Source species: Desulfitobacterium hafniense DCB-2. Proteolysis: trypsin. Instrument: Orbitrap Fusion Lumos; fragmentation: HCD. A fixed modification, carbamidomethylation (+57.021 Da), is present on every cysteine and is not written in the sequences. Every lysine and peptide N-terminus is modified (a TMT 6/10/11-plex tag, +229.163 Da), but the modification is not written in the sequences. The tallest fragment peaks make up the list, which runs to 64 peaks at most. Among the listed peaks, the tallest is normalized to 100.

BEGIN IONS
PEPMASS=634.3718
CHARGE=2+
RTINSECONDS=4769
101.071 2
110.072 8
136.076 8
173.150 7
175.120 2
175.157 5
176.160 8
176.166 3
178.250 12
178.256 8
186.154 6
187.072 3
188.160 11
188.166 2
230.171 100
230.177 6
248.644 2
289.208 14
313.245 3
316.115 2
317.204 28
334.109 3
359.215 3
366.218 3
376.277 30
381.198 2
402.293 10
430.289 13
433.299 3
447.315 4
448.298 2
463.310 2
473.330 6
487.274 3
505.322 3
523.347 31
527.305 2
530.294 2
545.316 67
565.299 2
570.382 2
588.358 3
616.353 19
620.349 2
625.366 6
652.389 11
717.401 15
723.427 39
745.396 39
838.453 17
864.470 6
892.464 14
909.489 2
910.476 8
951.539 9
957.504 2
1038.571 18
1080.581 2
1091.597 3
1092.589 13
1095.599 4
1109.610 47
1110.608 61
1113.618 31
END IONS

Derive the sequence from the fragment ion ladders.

A precursor at m/z 634.3718 with charge 2+ means a neutral mass of 1266.729 Da.

Reading from the C-terminal end, the y series starts at water plus a proton (19.018):
y1 376.277: +357.259 = K(+229.16)
y2 523.347: +147.070 = F
y3 652.389: +129.042 = E
y4 723.427: +71.038 = A
y5 838.453: +115.026 = D
y6 951.539: +113.086 = L/I
MH+ - last y ion: 316.20 = S with the terminal +229.16

Series: b; read from: N-terminus; start: a proton (1.007):
b1 317.204: +316.197 = S with the terminal +229.16
b2 430.289: +113.085 = L/I
b3 545.316: +115.027 = D
b4 616.353: +71.037 = A
b5 745.396: +129.043 = E
b6 892.464: +147.068 = F
Difference between MH+ less water and the last b ion: 357.26 = K(+229.16)

The match is the peptide SLDAEFK. Its calculated mass is 1266.723 Da. Telling L from I takes more than these masses.

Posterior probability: 0.99
Peak assignments:
376.28: y1
523.35: y2
652.39: y3
723.43: y4
838.45: y5
951.54: y6
317.20: b1
430.29: b2
545.32: b3
616.35: b4
745.40: b5
892.46: b6
527.31: b3-H2O
289.21: a1
402.29: a2
588.36: a4
717.40: a5
864.47: a6
625.37: precursor-H2O++
187.07: internal DA
316.12: internal DAE
230.17: whole tag